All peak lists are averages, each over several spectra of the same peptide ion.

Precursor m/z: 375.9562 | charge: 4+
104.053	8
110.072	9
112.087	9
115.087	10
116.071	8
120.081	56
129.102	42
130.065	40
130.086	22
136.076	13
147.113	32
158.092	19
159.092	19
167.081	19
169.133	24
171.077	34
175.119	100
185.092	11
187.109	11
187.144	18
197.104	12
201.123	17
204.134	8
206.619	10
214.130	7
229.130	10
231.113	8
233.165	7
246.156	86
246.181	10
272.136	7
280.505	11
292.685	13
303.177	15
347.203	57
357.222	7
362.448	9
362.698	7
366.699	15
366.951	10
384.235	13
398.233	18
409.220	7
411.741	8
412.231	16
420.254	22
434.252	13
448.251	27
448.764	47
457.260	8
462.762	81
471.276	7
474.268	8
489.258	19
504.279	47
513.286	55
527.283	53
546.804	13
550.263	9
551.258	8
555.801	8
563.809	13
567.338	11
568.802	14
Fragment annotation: 112.087 (imm(R-NH3)), 158.092 (y1-NH3), 159.092 (imm(W)), 175.119 (y1), 197.104 (b2-NH3), 214.130 (b2), 229.130 (y2-NH3), 246.156 (y2), 292.685 (b5^2+), 347.203 (y3), 434.252 (b7^2+), 448.251 (y4), 462.762 (b8^2+), 527.283 (b9^2+), 567.338 (b5-NH3), 568.802 (b10-H2O^2+)
Interpretation: GRLTRPWGETTAR
Match probability: 99%
Mods: none
Elemental formula: C64H105N23O19
Monoisotopic mass: 1499.7957 Da
Intensity explained: 39%
From protein: 1-deoxyxylulose-5-phosphate synthase YajO (yajO, P77735)
Protein's organism: Escherichia coli

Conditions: The sample comes from Escherichia coli. MS2 fragmentation method: HCD.